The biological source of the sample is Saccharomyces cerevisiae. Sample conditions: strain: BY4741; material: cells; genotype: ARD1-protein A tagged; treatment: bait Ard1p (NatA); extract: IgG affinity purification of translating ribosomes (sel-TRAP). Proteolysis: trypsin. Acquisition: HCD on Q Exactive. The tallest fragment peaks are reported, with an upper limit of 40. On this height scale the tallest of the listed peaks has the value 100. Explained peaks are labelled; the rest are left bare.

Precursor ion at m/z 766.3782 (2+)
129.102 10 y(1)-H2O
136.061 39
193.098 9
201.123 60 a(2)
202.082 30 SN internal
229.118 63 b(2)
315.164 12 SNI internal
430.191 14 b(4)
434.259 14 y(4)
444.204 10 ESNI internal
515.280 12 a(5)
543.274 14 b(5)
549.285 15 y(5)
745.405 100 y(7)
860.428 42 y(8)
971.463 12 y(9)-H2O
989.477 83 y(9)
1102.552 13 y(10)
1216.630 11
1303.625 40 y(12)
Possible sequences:
1. VESNIEDPVDSSIK (near certain, 99%)
Chemical formula: C64H106N16O27
Error: +0.3 ppm
Share of listed intensity explained: 90%
Source protein: rRNA biogenesis protein RRP5 (RRP5, Q05022)
Protein's organism: Saccharomyces cerevisiae
Observed mass: 1530.742 Da